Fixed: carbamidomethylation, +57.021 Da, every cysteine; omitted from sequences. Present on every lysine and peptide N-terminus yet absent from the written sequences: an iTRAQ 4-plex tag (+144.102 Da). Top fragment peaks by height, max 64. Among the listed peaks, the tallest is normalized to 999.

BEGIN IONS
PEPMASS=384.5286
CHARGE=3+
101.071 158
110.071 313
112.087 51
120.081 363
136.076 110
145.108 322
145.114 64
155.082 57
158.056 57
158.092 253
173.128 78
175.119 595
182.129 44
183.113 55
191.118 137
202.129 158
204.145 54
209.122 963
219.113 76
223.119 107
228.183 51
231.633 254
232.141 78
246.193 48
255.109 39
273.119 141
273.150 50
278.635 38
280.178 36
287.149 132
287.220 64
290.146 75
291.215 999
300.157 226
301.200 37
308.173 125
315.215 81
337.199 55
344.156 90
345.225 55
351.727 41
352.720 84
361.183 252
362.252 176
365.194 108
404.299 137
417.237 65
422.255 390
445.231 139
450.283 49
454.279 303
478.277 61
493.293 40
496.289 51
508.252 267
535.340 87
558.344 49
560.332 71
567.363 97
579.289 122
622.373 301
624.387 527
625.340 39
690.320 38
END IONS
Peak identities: 175.119: y1 +R | 290.146: y2 +D | 361.183: y3 +A | 508.252: y4 +F | 579.289: y5 +A | 308.173: b1 +Y | 445.231: b2 +H | 223.119: b2^2 | 287.149: b3^2 +Q | 158.092: y1-NH3 | 273.119: y2-NH3 | 344.156: y3-NH3 | 690.320: y6-NH3 | 278.635: b3-NH3^2 | 280.178: a1 | 417.237: a2 | 101.071: immonium Q | 110.071: immonium H | 112.087: immonium R-NH3 | 120.081: immonium F | 136.076: immonium Y | 145.108: tag ion
Best hit: YHQAFADR (very high)
Elemental formula: C49[13C]3H74N15[15N]O14
Monoisotopic mass: 1150.5641 Da
Error: -0.1 ppm
Bond coverage: 7 of 7
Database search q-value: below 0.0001
Residues the ladder does not order: none

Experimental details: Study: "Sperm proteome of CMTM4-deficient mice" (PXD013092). The analysed material came from Mus musculus. Conditions of this sample: material: sperm; itraq mix: Cmtm4 knockout and wild type. Proteins were proteolysed with trypsin. Data were collected on Q Exactive.